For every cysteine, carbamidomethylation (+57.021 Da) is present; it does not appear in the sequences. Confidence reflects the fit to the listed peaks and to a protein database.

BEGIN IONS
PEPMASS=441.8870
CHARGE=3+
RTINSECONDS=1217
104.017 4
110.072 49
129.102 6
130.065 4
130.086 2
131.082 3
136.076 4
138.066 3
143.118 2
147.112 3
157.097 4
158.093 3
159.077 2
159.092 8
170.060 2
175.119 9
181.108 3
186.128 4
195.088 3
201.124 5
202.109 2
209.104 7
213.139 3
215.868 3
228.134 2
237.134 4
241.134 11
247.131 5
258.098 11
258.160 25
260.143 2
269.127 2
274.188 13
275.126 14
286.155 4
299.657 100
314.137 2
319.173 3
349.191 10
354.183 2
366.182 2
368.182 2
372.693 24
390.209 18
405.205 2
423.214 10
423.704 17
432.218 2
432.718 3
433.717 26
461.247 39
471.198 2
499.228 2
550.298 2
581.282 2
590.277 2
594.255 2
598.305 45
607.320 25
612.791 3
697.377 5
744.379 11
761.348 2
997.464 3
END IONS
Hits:
#1 VGAVTETEM[Oxidation]KDK - 90%
Chemical formula: C54H94N14O22S
Mass error: +0.3 ppm
Share of listed intensity explained: 4%
Cleavages seen: 5 of 11
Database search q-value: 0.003
Protein: Chaperonin GroEL, chloroplastic (groEL, D1J773)
Position in protein: 380-391
Organism: Ectocarpus siliculosus
Neutral mass: 1322.639 Da
Order not shown by the fragments: T5-D11
Peak assignments: 147.112 y1; 499.228 y8 2+; 612.791 y11 2+; 157.097 b2; 228.134 b3; 130.086 y1-NH3; 129.102 a2
Likely interfering peptide: WVHAASGR [z=2] - 175.119 y1; 286.155 b2; 319.173 y3; 390.209 y4; 423.214 b3; 461.247 y5; 598.305 y6; 697.377 y7

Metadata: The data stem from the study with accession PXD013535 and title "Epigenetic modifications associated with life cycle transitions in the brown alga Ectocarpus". Sample: Ectocarpus siliculosus. The sample: strain: Ec32; material: histones from isolated nuclei; extract: acid-extracted histones, SDS-PAGE gel band, protease digest. The enzyme used for digestion was trypsin. Acquisition: HCD on Q Exactive HF-X.